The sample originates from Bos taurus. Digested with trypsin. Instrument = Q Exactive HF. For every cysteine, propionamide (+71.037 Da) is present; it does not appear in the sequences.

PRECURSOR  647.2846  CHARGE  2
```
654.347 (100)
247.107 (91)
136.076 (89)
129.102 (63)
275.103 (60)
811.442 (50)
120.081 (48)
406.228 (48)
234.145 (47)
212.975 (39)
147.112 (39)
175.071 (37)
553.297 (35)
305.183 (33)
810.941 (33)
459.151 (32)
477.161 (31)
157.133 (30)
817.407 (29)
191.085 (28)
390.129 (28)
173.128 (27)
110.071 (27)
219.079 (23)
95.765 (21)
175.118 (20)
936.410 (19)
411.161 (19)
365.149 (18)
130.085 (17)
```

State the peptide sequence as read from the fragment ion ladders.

Precursor neutral mass is 1292.555 Da (m/z 647.2846, charge state 2+).

y ions in order from the C-terminus, measured from water plus a proton (19.018):
y1 147.112: +128.094 = K
y2 234.145: +87.033 = S
y3 305.183: +71.038 = A
y4 406.228: +101.045 = T
y5 553.297: +147.069 = F
y6 654.347: +101.050 = T
y7 817.407: +163.060 = Y
Remaining mass between the last y ion and MH+: 476.15 = a stretch of undetermined residues

Reading the b ions from the N-terminus, with a proton (1.007) as the start:
b ion 275.103: +274.096 = a stretch of undetermined residues
b ion 390.129: +115.026 = D
b ion 477.161: +87.032 = S

These steps get as far as [gap 274.096]DSYTFTASK, leaving the gaps open.

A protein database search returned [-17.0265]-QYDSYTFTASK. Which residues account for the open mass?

274.096: [-17.0265]-QY, 274.095 by calculation
Total: 1292.556 Da calculated, 1292.555 Da from the precursor.

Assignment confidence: secure, 99%
Peak labels:
ion	m/z
Imm-F	120.081
y(1)-H2O	129.102
y(1)-NH3	130.085
Imm-Y	136.076
y(1)	147.112
y(2)	234.145
a(2)	247.107
b(2)	275.103
y(3)	305.183
b(3)	390.129
y(4)	406.228
b(4)-H2O	459.151
b(4)	477.161
y(5)	553.297
y(6)	654.347
y(7)	817.407